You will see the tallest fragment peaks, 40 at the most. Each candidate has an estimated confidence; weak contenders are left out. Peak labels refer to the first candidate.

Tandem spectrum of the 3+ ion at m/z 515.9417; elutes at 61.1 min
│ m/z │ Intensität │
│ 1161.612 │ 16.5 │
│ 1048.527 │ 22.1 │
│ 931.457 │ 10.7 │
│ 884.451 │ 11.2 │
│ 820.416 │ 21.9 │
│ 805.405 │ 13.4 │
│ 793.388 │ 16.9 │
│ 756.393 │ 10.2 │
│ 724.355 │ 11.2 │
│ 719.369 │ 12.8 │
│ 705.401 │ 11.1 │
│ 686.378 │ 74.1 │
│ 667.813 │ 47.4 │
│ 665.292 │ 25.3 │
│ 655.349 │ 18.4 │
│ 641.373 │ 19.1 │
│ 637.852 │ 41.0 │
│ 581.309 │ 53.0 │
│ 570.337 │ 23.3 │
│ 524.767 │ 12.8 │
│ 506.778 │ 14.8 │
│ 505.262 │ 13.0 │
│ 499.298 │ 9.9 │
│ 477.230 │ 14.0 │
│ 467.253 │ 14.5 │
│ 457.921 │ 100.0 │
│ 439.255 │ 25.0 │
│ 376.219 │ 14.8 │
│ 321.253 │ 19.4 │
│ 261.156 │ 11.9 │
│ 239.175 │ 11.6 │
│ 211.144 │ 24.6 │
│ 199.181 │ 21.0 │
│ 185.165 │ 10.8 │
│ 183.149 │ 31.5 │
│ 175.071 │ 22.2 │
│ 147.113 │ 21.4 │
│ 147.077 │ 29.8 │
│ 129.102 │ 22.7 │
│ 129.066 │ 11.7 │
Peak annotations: [(147.113, "y(1)"), (261.156, "y(2)"), (477.230, "y(4)"), (719.369, "y(6)"), (820.416, "y(7)"), (467.253, "y(8)++"), (1048.527, "y(9)"), (524.767, "y(9)++"), (1161.612, "y(10)"), (581.309, "y(10)++"), (637.852, "y(11)++"), (686.378, "y(12)++"), (457.921, "y(12)+++"), (175.071, "b(2)"), (129.102, "y(1)-H2O"), (147.077, "a(2)"), (183.149, "internal PL-CO"), (211.144, "internal PL"), (439.255, "internal PLLD")]
ID: SSPLLDITNKSENK
Estimated confidence: almost certain
Other candidates: none close
Monoisotopic mass: 1544.8046 Da; Share of listed intensity explained: 62%; Bonds covered: 10 of 13; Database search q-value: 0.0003; Order not shown by the fragments: N9-K10, S11-E12

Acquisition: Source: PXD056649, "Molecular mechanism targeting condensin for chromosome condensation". The specimen is from Saccharomyces cerevisiae. Experimental condition: material: recombinant full-length Sgo1 with condensin holo-complex; treatment: BS3 crosslinking; extract: gel band, GluC then trypsin digest. Digestion enzyme: trypsin. The mass spectrometer used for acquisition was Orbitrap Fusion Lumos.